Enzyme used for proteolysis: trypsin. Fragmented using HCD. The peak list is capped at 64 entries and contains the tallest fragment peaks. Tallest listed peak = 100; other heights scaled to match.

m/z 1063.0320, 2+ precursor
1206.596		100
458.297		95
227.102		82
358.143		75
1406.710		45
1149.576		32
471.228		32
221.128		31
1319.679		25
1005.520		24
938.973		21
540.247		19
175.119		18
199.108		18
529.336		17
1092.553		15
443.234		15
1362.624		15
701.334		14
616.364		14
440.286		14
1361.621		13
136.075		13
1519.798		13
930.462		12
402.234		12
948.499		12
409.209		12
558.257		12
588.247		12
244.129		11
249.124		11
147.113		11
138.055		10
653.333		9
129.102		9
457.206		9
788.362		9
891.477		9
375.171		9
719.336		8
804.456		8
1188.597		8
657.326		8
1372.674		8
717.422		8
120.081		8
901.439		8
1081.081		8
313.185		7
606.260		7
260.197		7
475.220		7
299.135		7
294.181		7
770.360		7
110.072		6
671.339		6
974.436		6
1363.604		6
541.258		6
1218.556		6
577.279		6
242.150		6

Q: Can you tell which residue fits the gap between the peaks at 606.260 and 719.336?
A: Peak-to-peak difference 113.076; matches leucine or isoleucine (L/I), residue mass 113.084.

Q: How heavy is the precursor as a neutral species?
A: From (m/z − 1.00728) × 2 we get 2124.049 Da.

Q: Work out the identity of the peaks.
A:
mz,ion
147.113,y1 +K
260.197,y2 +I
458.297,y4 +PT
529.336,y5 +A
616.364,y6 +S
891.477,y9 +SST
948.499,y10 +G
1005.520,y11 +G
1092.553,y12 +S
1149.576,y13 +G
1206.596,y14 +G
1319.679,y15 +L
1406.710,y16 +S
1519.798,y17 +L
938.973,y20^2 +PEM
249.124,b2 +TF
475.220,b4 +PE
606.260,b5 +M
719.336,b6 +L
129.102,y1-18
440.286,y4-18
930.462,y20-17^2
457.206,b4-18
588.247,b5-18
701.334,b6-18
788.362,b7-18
221.128,a2
199.108,int PT
227.102,int PE
358.143,int PEM
471.228,int PEML
558.257,int PEMLS
671.339,int PEMLSL
120.081,immonium F

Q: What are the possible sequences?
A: TFPEMLSLGGSGGSSTSAPTIK (very strong, 99%)